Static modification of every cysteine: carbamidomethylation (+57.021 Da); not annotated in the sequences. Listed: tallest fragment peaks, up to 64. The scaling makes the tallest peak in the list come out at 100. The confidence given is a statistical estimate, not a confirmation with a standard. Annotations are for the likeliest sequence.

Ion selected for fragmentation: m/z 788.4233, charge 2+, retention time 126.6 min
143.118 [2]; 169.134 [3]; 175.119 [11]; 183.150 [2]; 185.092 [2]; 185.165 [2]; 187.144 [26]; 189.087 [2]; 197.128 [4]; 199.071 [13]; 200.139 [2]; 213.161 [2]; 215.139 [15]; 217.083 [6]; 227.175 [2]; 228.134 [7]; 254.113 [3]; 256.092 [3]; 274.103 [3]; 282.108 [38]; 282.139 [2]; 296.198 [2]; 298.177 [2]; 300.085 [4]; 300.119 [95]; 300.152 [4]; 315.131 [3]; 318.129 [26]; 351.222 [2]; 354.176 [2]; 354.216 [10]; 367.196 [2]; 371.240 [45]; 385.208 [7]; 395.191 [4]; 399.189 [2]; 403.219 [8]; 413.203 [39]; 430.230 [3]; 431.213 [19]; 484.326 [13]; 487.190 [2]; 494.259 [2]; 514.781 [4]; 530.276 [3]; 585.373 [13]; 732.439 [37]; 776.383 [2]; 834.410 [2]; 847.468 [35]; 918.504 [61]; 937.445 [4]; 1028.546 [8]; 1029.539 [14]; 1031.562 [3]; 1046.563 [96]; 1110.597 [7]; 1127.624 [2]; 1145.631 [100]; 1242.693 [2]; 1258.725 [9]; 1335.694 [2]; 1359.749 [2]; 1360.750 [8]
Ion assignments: 175.119: y1 +R, 371.240: y3 +PV, 484.326: y4 +L, 585.373: y5 +T, 732.439: y6 +F, 847.468: y7 +D, 918.504: y8 +A, 1046.563: y9 +Q, 1145.631: y10 +V, 1258.725: y11 +I, 217.083: b2 +DT, 318.129: b3 +T, 431.213: b4 +I, 354.216: y3-NH3, 1028.546: y9-H2O, 1029.539: y9-NH3, 514.781: y9-H2O(2+), 1127.624: y10-H2O, 199.071: b2-H2O, 300.119: b3-H2O, 413.203: b4-H2O, 189.087: a2, 403.219: a4, 169.134: int. PV-CO, 185.165: int. IV-CO, 187.144: int. TI-CO, 197.128: int. PV, 200.139: int. VQ-CO, 213.161: int. IV, 215.139: int. TI, 228.134: int. VQ, 315.131: int. QAD
Call: DTTIVQADFTLPVR (near certain)
PTMs: none
Chemical formula: C70H114N18O23
Calculated mass: 1574.8304 Da
Error: +1.0 ppm
Cleavages seen: 11 of 13
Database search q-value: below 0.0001
Protein's organism: Bdellovibrio bacteriovorus
Measured neutral mass: 1574.832 Da

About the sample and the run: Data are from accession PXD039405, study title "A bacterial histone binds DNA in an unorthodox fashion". Conditions of this sample: organism: Bdellovibrio bacteriovorus; material: cells; extract: whole cell extract; method: Q Exactive, HCD, 120 min gradient. Proteolysis: trypsin. Dissociation method: HCD.